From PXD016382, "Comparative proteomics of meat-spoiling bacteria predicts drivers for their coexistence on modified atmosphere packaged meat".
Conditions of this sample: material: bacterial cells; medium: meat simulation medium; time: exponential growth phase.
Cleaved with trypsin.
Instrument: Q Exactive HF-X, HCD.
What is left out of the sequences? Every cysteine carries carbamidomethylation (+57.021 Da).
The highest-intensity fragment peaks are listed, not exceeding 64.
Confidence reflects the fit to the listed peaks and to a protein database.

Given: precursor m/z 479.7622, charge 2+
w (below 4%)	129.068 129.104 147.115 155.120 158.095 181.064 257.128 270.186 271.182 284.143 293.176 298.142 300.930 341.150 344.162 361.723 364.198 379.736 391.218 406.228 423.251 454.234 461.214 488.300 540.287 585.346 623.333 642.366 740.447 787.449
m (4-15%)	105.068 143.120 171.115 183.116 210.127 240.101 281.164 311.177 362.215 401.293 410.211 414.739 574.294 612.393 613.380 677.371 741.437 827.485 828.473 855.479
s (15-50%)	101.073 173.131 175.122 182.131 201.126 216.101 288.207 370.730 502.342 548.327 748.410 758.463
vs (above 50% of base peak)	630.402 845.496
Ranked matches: {"(pyro)-QVAEPYIR": "highly likely, 90%"}
Modified residues: cyclisation to pyroglutamate on the N-terminus | Error: +18.6 ppm | Cleavages seen: 5 of 7 | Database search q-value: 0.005 | Protein match: Uridylate kinase (pyrH, A0A1D2LKR8) | Location: 109-116 | Protein's organism: Brochothrix thermosphacta
Interpreted peaks:
175.122 y1
288.207 y2
548.327 y4
677.371 y5
748.410 y6
158.095 y1-NH3
271.182 y2-NH3
183.116 a2
101.073 immonium Q
Probably mixed in: ISQQTLIR/2 at m/z 479.79, with b2 201.126, y3 401.293, y4 502.342, y5 630.402, y6 758.463, y7 845.496